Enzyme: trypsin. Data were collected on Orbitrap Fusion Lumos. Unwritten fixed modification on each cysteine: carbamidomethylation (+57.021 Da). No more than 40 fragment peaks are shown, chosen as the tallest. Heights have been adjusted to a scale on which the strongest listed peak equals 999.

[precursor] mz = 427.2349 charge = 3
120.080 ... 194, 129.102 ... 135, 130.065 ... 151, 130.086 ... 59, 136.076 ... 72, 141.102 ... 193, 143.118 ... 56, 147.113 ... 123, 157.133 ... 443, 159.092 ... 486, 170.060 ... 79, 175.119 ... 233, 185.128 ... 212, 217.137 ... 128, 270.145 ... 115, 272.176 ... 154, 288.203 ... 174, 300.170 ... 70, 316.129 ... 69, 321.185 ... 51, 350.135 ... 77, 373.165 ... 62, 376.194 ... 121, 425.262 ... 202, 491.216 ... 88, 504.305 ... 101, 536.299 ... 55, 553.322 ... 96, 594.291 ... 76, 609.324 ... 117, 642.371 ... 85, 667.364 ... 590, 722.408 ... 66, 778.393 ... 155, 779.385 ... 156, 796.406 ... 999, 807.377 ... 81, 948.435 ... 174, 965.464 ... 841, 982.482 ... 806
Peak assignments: 175.119 = y1; 288.203 = y2; 425.262 = y3; 553.322 = y4; 667.364 = y5; 796.406 = y6; 982.482 = y7; 185.128 = b2; 536.299 = y4-NH3; 778.393 = y6-H2O; 779.385 = y6-NH3; 965.464 = y7-NH3; 157.133 = a2; 272.176 = LW-CO internal; 300.170 = LW internal; 316.129 = WE internal; 159.092 = Imm-W
Hits:
  LALWENQHLR (99%)
Modifications: none; Formula: C58H90N18O15; Share of listed intensity explained: 70%; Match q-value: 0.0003; From protein: Cytosol aminopeptidase (g.22067, A0A1B6F8M8); Protein positions: 177-186; Measured neutral mass: 1278.683 Da; Cleavage: one end was not made by the enzyme; Order taken from the database: L1-A2